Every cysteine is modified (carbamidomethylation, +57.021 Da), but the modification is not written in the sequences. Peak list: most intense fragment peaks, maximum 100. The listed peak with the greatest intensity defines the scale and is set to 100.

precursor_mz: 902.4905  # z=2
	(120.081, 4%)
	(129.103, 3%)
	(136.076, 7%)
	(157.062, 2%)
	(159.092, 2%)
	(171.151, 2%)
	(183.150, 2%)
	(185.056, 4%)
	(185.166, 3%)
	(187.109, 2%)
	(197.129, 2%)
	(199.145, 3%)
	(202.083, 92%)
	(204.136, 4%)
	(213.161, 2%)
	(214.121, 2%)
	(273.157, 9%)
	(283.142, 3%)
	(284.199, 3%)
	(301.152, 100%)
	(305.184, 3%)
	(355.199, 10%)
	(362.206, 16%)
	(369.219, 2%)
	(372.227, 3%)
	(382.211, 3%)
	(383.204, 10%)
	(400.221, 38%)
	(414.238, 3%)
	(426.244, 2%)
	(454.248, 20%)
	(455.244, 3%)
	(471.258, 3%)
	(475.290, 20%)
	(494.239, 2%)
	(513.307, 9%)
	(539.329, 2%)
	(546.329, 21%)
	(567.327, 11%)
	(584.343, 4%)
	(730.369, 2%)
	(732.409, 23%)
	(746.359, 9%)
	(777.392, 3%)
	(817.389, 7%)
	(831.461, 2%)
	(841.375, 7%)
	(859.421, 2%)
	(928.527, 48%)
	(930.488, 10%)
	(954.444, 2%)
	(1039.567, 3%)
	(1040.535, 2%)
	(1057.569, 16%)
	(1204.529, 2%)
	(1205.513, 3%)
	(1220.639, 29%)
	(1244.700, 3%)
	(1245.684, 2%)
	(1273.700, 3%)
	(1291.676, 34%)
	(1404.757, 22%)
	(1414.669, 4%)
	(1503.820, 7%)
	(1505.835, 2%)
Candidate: SNVVIAYEPVWAIGTGK
ID confidence: 0.99
Theoretical neutral mass: 1802.9567 Da | Bond coverage: 13 of 16 | Protein match: Triosephosphate isomerase, cytosolic (CTIMC, P48491) | Protein positions: 159-175 | Specificity: one end was not made by the enzyme | Residues whose order the peaks leave open: S1-N2, P9-V10, G16-K17
Fragment annotation:
| m/z | ion |
|---|---|
| 129.103 | y1-H2O |
| 136.076 | imm. Y |
| 159.092 | imm. W |
| 171.151 | int. VV-CO |
| 185.056 | b2-NH3 |
| 185.166 | int. VI-CO |
| 187.109 | y2-NH3 |
| 197.129 | int. PV |
| 199.145 | int. VV |
| 202.083 | b2 |
| 204.136 | y2 |
| 213.161 | int. VI |
| 214.121 | int. NV |
| 273.157 | a3 |
| 283.142 | b3-H2O |
| 284.199 | int. VIA |
| 301.152 | b3 |
| 305.184 | y3 |
| 362.206 | y4 |
| 372.227 | a4 |
| 382.211 | b4-H2O |
| 400.221 | b4 |
| 454.248 | int. PVWA |
| 475.290 | y5 |
| 513.307 | b5 |
| 546.329 | y6 |
| 584.343 | b6 |
| 732.409 | y7 |
| 859.421 | b8-NH3 |
| 928.527 | y9 |
| 1039.567 | y10-H2O |
| 1040.535 | y10-NH3 |
| 1057.569 | y10 |
| 1220.639 | y11 |
| 1291.676 | y12 |
| 1404.757 | y13 |
| 1503.820 | y14 |

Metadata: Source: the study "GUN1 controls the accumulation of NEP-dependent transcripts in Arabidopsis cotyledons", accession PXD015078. Sample source (organism): Arabidopsis thaliana. Sample details: strain: Col-0; genotype: wild type; material: seedlings (cotyledons); treatment: none (no lincomycin); time: 6 days after sowing; extract: soluble protein fraction. Digested with trypsin. The instrument was Q Exactive.